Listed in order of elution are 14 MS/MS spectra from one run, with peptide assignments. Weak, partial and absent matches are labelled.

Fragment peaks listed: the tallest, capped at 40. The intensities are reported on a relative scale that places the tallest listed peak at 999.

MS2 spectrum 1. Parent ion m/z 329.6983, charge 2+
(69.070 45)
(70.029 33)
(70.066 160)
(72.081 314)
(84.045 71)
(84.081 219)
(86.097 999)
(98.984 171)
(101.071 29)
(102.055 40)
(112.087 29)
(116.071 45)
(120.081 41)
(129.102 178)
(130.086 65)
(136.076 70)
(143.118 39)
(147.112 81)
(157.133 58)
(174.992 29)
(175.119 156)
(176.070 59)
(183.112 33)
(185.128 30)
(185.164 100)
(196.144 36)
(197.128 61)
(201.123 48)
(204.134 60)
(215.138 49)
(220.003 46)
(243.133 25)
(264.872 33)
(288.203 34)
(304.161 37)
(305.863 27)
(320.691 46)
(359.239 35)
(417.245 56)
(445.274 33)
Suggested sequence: VAAVNGK (60%); alternatively something else (40%)
What each peak is:
| m/z | ion |
|---|---|
| 147.11 | y1+ |
| 204.13 | y2+ |
| 417.25 | y4+ |
| 129.10 | y1-H2O+ |
| 130.09 | y1-NH3+ |
| 143.12 | a2+ |
| 320.69 | parent-H2O++ |
| 72.08 | V immonium |
| 84.08 | K-NH3 immonium |

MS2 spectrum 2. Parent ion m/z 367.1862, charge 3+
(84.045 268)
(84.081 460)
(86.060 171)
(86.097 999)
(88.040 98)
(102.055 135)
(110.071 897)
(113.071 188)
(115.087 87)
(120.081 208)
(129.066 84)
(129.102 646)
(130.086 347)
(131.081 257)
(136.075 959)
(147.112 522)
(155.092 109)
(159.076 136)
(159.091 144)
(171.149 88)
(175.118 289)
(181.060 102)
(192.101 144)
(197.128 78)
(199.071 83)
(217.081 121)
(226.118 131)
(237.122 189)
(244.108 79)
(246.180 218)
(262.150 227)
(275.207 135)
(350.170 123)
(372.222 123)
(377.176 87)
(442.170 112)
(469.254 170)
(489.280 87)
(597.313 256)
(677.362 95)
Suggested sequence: GTYTDCAIKK (75%); alternatively something else (25%)
What each peak is:
| m/z | ion |
|---|---|
| 147.11 | y1+ |
| 275.21 | y2+ |
| 677.36 | y6+ |
| 159.08 | b2+ |
| 129.10 | y1-H2O+ |
| 130.09 | y1-NH3+ |
| 131.08 | a2+ |
| 84.08 | K-NH3 immonium |
| 86.10 | L/I immonium |
| 88.04 | D immonium |
| 136.08 | Y immonium |

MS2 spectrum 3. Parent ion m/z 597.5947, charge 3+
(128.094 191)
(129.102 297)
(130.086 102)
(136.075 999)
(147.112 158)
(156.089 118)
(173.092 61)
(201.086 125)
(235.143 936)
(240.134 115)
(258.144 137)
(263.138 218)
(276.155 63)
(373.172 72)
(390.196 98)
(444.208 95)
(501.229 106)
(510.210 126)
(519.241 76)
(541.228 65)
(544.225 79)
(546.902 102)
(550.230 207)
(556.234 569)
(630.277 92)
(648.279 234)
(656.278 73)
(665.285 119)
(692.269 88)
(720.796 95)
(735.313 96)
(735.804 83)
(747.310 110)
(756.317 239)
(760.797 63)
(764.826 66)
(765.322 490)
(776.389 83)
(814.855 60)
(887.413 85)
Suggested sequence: YVAEIEKEKEENEK with an iron(III) ion in place of three protons (+52.911 Da) (unlocalised) (90%)
From protein: Proteasome subunit alpha type-7 (PSMA7, O14818)
What each peak is:
| m/z | ion |
|---|---|
| 147.11 | y1+ |
| 276.16 | y2+ |
| 390.20 | y3+ |
| 519.24 | y4+ |
| 648.28 | y5+ |
| 776.39 | y6+ |
| 764.83 | y12++ |
| 263.14 | b2+ |
| 129.10 | y1-H2O+ |
| 130.09 | y1-NH3+ |
| 258.14 | y2-H2O+ |
| 373.17 | y3-NH3+ |
| 501.23 | y4-H2O+ |
| 630.28 | y5-H2O+ |
| 887.41 | y7-H2O+ |
| 444.21 | y7-H2O++ |
| 720.80 | y11-NH3++ |
| 756.32 | y12-NH3++ |
| 235.14 | a2+ |
| 136.08 | Y immonium |

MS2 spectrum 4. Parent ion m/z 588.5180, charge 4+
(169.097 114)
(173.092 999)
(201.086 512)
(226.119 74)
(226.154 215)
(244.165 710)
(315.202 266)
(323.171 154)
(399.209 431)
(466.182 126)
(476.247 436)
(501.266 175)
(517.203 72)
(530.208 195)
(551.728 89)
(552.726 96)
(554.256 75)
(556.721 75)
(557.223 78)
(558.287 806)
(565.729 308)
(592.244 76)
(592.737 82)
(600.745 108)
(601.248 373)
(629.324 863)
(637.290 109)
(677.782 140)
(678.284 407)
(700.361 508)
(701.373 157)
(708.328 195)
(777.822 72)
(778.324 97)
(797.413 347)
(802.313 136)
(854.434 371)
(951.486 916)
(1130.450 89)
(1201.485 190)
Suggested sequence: AEPPKAPEQEQAAPGPAAGGEAPK with an iron(III) ion in place of three protons (+52.911 Da) (unlocalised) (40%); alternatively something else (60%)
What each peak is:
| m/z | ion |
|---|---|
| 244.17 | y2+ |
| 315.20 | y3+ |
| 501.27 | y5+ |
| 558.29 | y6+ |
| 629.32 | y7+ |
| 700.36 | y8+ |
| 797.41 | y9+ |
| 399.21 | y9++ |
| 854.43 | y10+ |
| 951.49 | y11+ |
| 476.25 | y11++ |
| 201.09 | b2+ |
| 777.82 | b15++ |
| 226.15 | y2-H2O+ |
| 173.09 | a2+ |
| 169.10 | AP internal |
| 226.12 | APG internal |
| 323.17 | APGP internal |
| 778.32 | b15++ isotope |

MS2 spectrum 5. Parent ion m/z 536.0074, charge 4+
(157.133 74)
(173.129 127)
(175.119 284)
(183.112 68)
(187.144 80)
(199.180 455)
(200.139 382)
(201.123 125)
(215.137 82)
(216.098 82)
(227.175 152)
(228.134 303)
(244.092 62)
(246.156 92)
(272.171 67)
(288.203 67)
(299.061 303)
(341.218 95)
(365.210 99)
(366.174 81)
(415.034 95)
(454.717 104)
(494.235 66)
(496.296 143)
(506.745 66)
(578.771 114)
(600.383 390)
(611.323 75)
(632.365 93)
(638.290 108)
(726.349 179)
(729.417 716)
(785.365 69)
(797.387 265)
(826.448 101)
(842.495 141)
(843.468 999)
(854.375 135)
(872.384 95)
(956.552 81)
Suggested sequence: N[Deamidated]LHQSGFSLSGSQADDHIAR (85%); alternatively NLHQ[Deamidated]SGFSLSGSQADDHIAR (10%)
Same sequence; the site is what is uncertain.
From protein: Dihydropyrimidinase-related protein 4 (DPYSL4, O14531)
What each peak is, assuming the first:
| m/z | ion |
|---|---|
| 175.12 | y1+ |
| 246.16 | y2+ |
| 496.30 | y4+ |
| 611.32 | y5+ |
| 726.35 | y6+ |
| 797.39 | y7+ |
| 506.75 | y9++ |
| 578.77 | y11++ |
| 366.17 | b3+ |
| 494.24 | b4+ |
| 638.29 | b6+ |
| 785.37 | b7+ |
| 872.38 | b8+ |
| 454.72 | y8-NH3++ |
| 854.38 | b8-H2O+ |
| 201.12 | a2+ |

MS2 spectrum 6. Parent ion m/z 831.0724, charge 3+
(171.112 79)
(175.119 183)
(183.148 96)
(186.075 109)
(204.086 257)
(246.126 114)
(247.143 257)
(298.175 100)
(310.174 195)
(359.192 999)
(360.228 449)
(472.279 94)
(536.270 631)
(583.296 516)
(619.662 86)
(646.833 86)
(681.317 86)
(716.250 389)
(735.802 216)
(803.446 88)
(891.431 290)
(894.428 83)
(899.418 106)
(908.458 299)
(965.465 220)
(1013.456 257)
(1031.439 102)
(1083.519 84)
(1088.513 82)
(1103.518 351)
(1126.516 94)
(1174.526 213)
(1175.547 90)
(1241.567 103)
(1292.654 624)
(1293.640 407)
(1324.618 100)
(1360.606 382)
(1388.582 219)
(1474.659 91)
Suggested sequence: TTLPQDC[Propionamide]SNPAPLSSPLN[Deamidated]GVHDR (85%); alternatively something else (15%)
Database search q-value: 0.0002
From protein: Beta-galactosidase (GLB1, P16278)
What each peak is:
| m/z | ion |
|---|---|
| 175.12 | y1+ |
| 583.30 | y5+ |
| 908.46 | y8+ |
| 1292.65 | y12+ |
| 646.83 | y12++ |
| 1088.51 | y20++ |
| 1031.44 | b9+ |
| 891.43 | y8-NH3+ |
| 298.18 | b3-H2O+ |

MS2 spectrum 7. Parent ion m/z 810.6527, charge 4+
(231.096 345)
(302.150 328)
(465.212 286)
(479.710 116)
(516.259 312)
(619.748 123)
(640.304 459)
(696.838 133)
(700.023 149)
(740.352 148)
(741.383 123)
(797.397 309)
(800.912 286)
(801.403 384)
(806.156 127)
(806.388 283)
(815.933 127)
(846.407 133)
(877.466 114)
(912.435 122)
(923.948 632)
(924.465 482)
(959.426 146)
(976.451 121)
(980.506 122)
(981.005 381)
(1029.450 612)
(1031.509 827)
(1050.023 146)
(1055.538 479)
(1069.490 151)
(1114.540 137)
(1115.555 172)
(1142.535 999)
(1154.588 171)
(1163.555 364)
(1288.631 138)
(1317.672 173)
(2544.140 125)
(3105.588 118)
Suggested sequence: ERQEEQSAAIHISETLEQKPHFESSTVK selected as M+1 (90%)
From protein: Band 4.1-like protein 3 (EPB41L3, Q9Y2J2)
What each peak is:
| m/z | ion |
|---|---|
| 797.40 | y7+ |
| 1031.51 | y9+ |
| 516.26 | y9++ |
| 815.93 | y14++ |
| 923.95 | y16++ |
| 980.51 | y17++ |
| 479.71 | b8++ |
| 1029.45 | b9+ |
| 1142.54 | b10+ |
| 640.30 | b11++ |
| 696.84 | b12++ |
| 740.35 | b13++ |
| 976.45 | b17++ |
| 846.41 | b15-H2O++ |
| 1114.54 | a10+ |
| 806.16 | parent-NH3++++ |
| 231.10 | ET internal |
| 981.01 | y17++ isotope |

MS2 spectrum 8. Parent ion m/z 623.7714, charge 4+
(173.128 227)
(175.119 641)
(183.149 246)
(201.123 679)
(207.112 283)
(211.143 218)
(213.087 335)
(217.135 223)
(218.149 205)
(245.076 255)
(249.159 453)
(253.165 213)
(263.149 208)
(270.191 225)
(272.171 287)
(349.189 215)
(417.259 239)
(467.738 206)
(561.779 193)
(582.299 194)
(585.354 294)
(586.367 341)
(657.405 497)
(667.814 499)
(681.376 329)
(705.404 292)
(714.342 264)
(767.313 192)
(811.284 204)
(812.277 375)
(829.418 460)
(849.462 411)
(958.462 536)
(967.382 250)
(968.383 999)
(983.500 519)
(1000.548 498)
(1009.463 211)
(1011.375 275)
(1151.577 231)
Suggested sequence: LRFPAEDEFPDLSAHNNHMAK and an iron(III) ion in place of three protons (+52.911 Da), position not fixed by the fragments (90%)
From protein: Creatine kinase B-type (CKB, P12277)
What each peak is:
| m/z | ion |
|---|---|
| 218.15 | y2+ |
| 349.19 | y3+ |
| 714.34 | y6+ |
| 1009.46 | y9+ |
| 561.78 | y10++ |
| 667.81 | y12++ |
| 270.19 | b2+ |
| 417.26 | b3+ |
| 585.35 | b5+ |
| 767.31 | b6+ |
| 1011.38 | b8+ |
| 201.12 | y2-NH3+ |
| 253.17 | b2-NH3+ |

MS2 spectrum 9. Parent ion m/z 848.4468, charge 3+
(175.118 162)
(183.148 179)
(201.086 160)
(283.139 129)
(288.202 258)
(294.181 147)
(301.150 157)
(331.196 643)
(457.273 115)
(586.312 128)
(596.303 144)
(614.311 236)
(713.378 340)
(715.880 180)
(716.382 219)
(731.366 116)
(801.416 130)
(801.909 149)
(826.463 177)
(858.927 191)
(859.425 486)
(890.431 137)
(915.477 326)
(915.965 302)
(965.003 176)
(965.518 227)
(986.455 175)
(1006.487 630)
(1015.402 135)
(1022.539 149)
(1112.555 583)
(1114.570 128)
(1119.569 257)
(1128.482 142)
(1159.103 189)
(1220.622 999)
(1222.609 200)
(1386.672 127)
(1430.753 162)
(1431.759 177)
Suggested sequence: YINGLDPEPLPLMDLC[Propionamide]RRSIR selected as M+1 (25%); alternatively YIN[Deamidated]GLDPEPLPLMDLC[Propionamide]RRSIR (5%); alternatively something else (70%)
A deamidated peptide is hard to tell from a heavier isotope of the unmodified one.
What each peak is, assuming the first:
| m/z | ion |
|---|---|
| 175.12 | y1+ |
| 288.20 | y2+ |
| 1220.62 | y9+ |
| 1430.75 | y11+ |
| 715.88 | y11++ |
| 1112.56 | b10+ |
| 1006.49 | b17++ |
| 1119.57 | b19-NH3++ |
| 716.38 | y11++ isotope |
| 1431.76 | y11+ isotope |

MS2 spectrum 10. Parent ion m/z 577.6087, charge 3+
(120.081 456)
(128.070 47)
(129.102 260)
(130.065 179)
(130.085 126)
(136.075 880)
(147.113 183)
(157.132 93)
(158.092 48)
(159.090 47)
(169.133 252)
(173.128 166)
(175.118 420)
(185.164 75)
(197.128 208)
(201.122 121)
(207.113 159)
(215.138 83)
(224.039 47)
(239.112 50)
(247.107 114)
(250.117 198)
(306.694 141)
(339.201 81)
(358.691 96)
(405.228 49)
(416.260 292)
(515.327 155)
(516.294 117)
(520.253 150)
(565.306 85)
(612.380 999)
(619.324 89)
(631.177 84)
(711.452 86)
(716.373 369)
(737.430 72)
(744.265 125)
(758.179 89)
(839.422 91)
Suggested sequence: NYLEGIYNVPVAAVR and an iron(III) ion in place of three protons (+52.911 Da), position not fixed by the fragments (40%); alternatively something else (60%)
What each peak is:
| m/z | ion |
|---|---|
| 175.12 | y1+ |
| 416.26 | y4+ |
| 515.33 | y5+ |
| 612.38 | y6+ |
| 306.69 | y6++ |
| 711.45 | y7+ |
| 158.09 | y1-NH3+ |
| 250.12 | a2+ |
| 169.13 | VP-CO internal |
| 197.13 | VP internal |
| 339.20 | PVAA internal |
| 136.08 | Y immonium |

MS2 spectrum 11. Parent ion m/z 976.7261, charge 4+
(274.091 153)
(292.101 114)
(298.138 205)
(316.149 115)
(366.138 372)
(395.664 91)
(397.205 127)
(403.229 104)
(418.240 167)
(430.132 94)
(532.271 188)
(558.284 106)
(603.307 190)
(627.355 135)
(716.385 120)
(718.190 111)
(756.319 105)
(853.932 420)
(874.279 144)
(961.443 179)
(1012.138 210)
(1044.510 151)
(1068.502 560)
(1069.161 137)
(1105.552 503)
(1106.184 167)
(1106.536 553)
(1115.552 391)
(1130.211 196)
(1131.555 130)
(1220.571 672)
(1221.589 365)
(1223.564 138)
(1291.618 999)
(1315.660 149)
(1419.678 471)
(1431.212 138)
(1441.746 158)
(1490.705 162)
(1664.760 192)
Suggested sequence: DVTVTAIGIGDMFHEKHESENLYSIAC[Propionamide]DKPQQVR selected as M+2 (35%); alternatively DVTVTAIGIGDMFHEKHESEN[Deamidated]LYSIAC[Propionamide]DKPQQVR selected as M+1 (20%); alternatively something else (45%)
A deamidated peptide is hard to tell from a heavier isotope of the unmodified one.
What each peak is, assuming the first:
| m/z | ion |
|---|---|
| 627.36 | y5+ |
| 1044.51 | y8+ |
| 1115.55 | y9+ |
| 558.28 | y9++ |
| 1315.66 | y11+ |
| 1291.62 | y21++ |
| 316.15 | b3+ |
| 298.14 | b3-H2O+ |
| 397.21 | b4-H2O+ |

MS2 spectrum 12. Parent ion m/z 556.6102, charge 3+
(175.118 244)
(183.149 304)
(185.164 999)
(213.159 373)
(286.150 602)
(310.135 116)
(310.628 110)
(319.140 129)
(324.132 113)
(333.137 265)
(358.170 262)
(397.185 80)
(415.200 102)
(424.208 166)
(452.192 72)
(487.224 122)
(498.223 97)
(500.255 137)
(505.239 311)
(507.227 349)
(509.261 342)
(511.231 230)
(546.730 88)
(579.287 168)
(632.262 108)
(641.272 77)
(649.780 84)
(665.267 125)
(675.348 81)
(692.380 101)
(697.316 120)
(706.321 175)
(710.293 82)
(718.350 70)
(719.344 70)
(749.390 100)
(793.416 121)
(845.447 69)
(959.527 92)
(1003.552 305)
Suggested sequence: no reliable match

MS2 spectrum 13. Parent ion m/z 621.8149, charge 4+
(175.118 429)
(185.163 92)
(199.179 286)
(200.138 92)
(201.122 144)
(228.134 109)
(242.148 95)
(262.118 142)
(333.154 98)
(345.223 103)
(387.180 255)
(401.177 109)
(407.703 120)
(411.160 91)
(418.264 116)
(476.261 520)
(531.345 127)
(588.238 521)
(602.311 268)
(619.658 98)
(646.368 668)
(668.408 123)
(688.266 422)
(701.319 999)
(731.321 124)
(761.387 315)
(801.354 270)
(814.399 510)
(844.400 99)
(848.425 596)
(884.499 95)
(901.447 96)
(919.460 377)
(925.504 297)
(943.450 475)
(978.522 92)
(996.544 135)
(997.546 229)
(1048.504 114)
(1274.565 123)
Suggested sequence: SN[Deamidated]AHYNLQNAFNLAEQHLGLTK (75%); alternatively SNAHYN[Deamidated]LQNAFNLAEQHLGLTK (10%); alternatively something else (15%)
Same sequence; the site is what is uncertain.
From protein: Spectrin beta chain, non-erythrocytic 1 (SPTBN1, Q01082)
What each peak is, assuming the first:
| m/z | ion |
|---|---|
| 418.26 | y4+ |
| 531.35 | y5+ |
| 668.41 | y6+ |
| 925.50 | y8+ |
| 996.54 | y9+ |
| 761.39 | y20+++ |
| 411.16 | b4+ |
| 688.27 | b6+ |
| 801.35 | b7+ |
| 401.18 | b7++ |
| 201.12 | y4-NH3++ |
| 978.52 | y9-H2O+ |
| 333.15 | NAF internal |

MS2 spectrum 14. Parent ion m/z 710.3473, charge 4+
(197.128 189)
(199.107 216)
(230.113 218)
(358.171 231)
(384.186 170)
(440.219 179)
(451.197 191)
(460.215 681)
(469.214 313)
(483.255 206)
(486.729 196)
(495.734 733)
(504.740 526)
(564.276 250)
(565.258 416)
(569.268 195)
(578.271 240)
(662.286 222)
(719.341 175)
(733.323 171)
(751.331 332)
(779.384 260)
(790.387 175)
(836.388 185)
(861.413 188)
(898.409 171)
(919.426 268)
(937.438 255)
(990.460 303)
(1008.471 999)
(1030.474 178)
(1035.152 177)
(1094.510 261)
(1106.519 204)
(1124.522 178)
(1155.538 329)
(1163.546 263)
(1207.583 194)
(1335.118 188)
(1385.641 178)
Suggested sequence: VDTVNHLADELINSGHSDAATIAEW[Dioxidation]K (35%); alternatively something else (65%)
What each peak is:
| m/z | ion |
|---|---|
| 565.26 | y4+ |
| 779.38 | y6+ |
| 937.44 | y17++ |
| 1155.54 | y21++ |
| 1207.58 | b11+ |
| 1030.47 | b20++ |

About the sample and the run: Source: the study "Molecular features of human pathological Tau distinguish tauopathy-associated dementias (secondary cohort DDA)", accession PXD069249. The biological material was derived from Homo sapiens. The sample: material: brain tissue, Brodmann area 39; extract: sarkosyl-insoluble fraction; clinical group: corticobasal degeneration. The sample was digested using trypsin. Instrument used: Q Exactive HF. Fragmentation used: HCD.